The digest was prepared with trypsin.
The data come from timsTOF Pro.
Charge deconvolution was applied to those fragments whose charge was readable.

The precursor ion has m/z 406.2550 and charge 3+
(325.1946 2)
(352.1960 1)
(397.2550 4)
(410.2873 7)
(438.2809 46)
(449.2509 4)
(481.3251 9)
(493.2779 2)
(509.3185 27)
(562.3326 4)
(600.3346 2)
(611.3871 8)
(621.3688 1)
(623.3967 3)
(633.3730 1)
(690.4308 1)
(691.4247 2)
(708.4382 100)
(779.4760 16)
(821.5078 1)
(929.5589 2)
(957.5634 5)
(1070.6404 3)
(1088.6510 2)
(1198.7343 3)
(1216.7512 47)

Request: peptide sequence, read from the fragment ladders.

With m/z 406.2550 and charge 3+, the precursor has a neutral mass of 1215.743 Da.

y series read C-terminus first; origin at water plus a proton (19.018):
y ion 397.2550: +378.2372 = residues left unassigned
y ion 611.3871: +214.1321 = a gap consistent with L/I + T
y ion 708.4382: +97.0511 = P
y ion 779.4760: +71.0378 = A
From the last y ion to the intact peptide (MH+): 437.27 = residues left unassigned

The b series is read from the N-terminus and starts from a proton (1.007):
b ion 325.1946: +324.1873 = residues left unassigned
b ion 438.2809: +113.0863 = L/I
b ion 509.3185: +71.0376 = A
b ion 957.5634: +448.2449 = residues left unassigned
b ion 1070.6404: +113.0770 = L/I
Final b -> MH+ less water: 128.10 = K

The complement of y 397.2550 lies 137.06 from b 957.5634: H

Together the steps give <gap 324.1873>LAP<gap 214.1321>HLK, with each open stretch written as its mass. Leu and Ile weigh the same, so both are written L.

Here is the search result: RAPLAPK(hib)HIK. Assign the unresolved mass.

RAP accounts for the 324.1873 gap (calc. 324.191).
K(hib) accounts for the 214.1321 gap (calc. 214.132).
Whole peptide: calculated 1215.745 Da, measured 1215.743.

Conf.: probable
Peak labels:
708.4382 y5
1216.7512 precursor
438.2809 b4
509.3185 b5
779.4760 y6
481.3251 a5
611.3871 y4
410.2873 a4
957.5634 b8
562.3326 internal-PK(hib)HI
449.2509 internal-PK(hib)H
397.2550 y3
1070.6404 b9
325.1946 b3
352.1960 internal-K(hib)H